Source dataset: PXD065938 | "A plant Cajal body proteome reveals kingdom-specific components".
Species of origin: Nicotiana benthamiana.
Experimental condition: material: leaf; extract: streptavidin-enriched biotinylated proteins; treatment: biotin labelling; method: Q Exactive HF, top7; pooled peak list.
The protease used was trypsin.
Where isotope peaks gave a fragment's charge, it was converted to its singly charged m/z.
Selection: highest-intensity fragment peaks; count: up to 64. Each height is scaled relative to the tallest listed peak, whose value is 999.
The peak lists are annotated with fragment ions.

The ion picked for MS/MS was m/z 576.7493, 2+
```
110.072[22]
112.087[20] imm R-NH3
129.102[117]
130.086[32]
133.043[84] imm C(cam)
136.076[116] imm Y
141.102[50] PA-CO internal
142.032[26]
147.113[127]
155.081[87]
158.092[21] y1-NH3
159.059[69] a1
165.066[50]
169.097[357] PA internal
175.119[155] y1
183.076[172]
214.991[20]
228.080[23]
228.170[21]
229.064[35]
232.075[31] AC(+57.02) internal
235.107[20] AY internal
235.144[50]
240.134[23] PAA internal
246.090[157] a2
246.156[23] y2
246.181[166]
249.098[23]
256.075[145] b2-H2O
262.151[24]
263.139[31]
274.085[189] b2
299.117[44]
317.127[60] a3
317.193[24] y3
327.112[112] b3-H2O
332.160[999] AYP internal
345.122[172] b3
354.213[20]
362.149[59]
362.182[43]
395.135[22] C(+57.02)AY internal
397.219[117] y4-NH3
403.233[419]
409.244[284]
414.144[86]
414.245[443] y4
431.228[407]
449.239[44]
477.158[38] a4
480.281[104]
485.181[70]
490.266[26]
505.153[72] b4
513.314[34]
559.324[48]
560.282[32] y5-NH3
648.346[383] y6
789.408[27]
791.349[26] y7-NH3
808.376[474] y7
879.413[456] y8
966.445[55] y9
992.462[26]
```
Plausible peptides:
* (+26.02)-C(+57.02)SAC(+57.02)AYPAAR | strong, 90%
Error: -1.0 ppm
Bonds covered: 8 of 9
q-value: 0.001